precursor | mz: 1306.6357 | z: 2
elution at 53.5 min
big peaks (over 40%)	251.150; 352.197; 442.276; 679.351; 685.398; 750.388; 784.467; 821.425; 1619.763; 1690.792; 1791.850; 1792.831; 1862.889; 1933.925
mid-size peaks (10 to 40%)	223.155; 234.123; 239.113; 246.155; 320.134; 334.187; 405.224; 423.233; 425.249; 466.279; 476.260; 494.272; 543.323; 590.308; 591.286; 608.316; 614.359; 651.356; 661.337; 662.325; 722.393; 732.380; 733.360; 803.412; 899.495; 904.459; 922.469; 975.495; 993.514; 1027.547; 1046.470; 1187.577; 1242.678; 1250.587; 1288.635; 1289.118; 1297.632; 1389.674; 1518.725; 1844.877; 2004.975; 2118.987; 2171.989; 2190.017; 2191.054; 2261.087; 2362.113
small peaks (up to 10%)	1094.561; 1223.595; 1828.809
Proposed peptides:
1. LHTAANAAATATETTC(+57.02)QDVAATPVAR (99%)
Modified residues: carbamidomethylation on C16
Molecular formula: C107H178N34O40S
Cleavages seen: 22 of 25
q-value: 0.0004
Protein: Large ribosomal subunit protein mL65 (MRPS30, Q9NP92)
Protein's organism: Homo sapiens
Precursor neutral mass: 2611.257 Da
Specificity: one end was not made by the enzyme
Order not shown by the fragments: L1-H2, P23-V24, A25-R26
Interpreted peaks:
y2: 246.16
y4: 442.28
y5: 543.32
y6: 614.36
y7: 685.40
y8: 784.47
y9: 899.50
y10: 1027.55
y11: 1187.58
y12: 1288.64
y13: 1389.67
y14: 1518.73
y15: 1619.76
y16: 1690.79
y17: 1791.85
y18: 1862.89
y19: 1933.93
y20: 2004.98
y21: 2118.99
y22: 2190.02
y23: 2261.09
y24: 2362.11
b2: 251.15
b3: 352.20
b4: 423.23
b5: 494.27
b6: 608.32
b7: 679.35
b8: 750.39
b9: 821.43
b10: 922.47
b11: 993.51
b12: 1094.56
b13: 1223.60
b18: 1828.81
y4-NH3: 425.25
y18-H2O: 1844.88
b3-H2O: 334.19
b4-H2O: 405.22
b5-H2O: 476.26
b6-H2O: 590.31
b6-NH3: 591.29
b7-H2O: 661.34
b7-NH3: 662.33
b8-H2O: 732.38
b8-NH3: 733.36
b9-H2O: 803.41
b10-H2O: 904.46
b11-H2O: 975.50
a2: 223.16
a5: 466.28
a7: 651.36
a8: 722.39
p-H2O^2: 1297.63
internal HT: 239.11

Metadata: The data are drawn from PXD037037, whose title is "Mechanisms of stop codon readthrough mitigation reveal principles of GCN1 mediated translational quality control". Species listed for the study: Caenorhabditis elegans and Homo sapiens. Proteolysis: trypsin. Instrument: Q Exactive HF, HCD.